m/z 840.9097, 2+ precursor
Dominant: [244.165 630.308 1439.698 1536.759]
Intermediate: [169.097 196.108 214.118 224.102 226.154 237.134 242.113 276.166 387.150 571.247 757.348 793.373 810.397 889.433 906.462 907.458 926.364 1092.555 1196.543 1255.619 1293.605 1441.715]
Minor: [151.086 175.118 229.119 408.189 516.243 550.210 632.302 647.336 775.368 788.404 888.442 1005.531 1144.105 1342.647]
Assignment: (+57.02)-SPPSYSVLYPSSDPK
Confidence in the match: medium
Not ruled out: none in contention
Explained peaks:
* 244.165 = y2 +PK
* 630.308 = y6
* 793.373 = y7 +Y
* 906.462 = y8 +L
* 1005.531 = y9 +V
* 1092.555 = y10 +S
* 1255.619 = y11 +Y
* 1342.647 = y12 +S
* 1439.698 = y13 +P
* 1536.759 = y14 +P
* 242.113 = b2 +(+57.02)-SP
* 775.368 = b7
* 888.442 = b8 +L
* 226.154 = y2-H2O
* 889.433 = y8-NH3
* 224.102 = b2-H2O
* 408.189 = b4-H2O
* 571.247 = b5-H2O
* 757.348 = b7-H2O
* 214.118 = a2
* 387.150 = int. PSSD
* 647.336 = int. PSYSVL

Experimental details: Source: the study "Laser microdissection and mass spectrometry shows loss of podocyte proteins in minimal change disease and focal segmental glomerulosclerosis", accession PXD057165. This sample is of Homo sapiens origin. Digestion was done with trypsin. Spectrometer: Q Exactive.